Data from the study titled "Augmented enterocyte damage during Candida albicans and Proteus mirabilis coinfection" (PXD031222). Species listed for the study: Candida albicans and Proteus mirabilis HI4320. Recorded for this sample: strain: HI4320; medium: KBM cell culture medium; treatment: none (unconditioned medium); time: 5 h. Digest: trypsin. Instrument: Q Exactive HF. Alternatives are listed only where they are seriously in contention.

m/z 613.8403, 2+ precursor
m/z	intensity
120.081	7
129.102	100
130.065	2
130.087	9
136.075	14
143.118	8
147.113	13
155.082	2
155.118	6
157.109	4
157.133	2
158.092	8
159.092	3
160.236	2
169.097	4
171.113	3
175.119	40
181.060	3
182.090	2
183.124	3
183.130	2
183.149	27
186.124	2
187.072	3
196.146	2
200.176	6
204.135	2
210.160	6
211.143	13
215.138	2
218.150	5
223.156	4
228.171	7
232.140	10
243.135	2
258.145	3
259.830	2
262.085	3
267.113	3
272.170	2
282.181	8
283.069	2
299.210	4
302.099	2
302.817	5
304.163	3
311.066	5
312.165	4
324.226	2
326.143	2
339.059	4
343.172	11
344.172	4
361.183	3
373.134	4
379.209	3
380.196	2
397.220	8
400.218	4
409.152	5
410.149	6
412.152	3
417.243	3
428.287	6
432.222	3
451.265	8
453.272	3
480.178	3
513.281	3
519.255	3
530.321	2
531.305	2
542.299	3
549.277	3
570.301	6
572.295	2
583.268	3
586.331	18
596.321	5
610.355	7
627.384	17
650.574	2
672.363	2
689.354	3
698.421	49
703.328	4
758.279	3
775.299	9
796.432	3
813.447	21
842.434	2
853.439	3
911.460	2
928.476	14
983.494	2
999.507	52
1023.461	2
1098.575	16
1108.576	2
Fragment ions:
ion	m/z
y1-H2O	157.109
y1-NH3	158.092
y1	175.119
a2	200.176
b2-H2O	210.160
b2-NH3	211.143
b2	228.171
b3-NH3	282.181
b3	299.210
internal-ADD	302.099
y2	304.163
internal-PLI	324.226
internal-ADDA	373.134
y3-NH3	400.218
y3	417.243
internal-PLIE	453.272
y4	530.321
b6-NH3	583.268
y5-NH3	610.355
y5	627.384
y6	698.421
y7-NH3	796.432
y7	813.447
y8-NH3	911.460
y8	928.476
y9	999.507
y10	1098.575
Best match: KVADDAPLIER
Assignment confidence: 99%
PTMs: none
Theoretical neutral mass: 1225.6667 Da
Error: -0.5 ppm
Intensity explained: 41%
Backbone bonds with an ion: 10 of 10
Source protein: Fe/S biogenesis protein NfuA (nfuA, B4EZM8)
Protein positions: 100-110
Precursor neutral mass: 1225.666 Da
Residues whose order the peaks leave open: none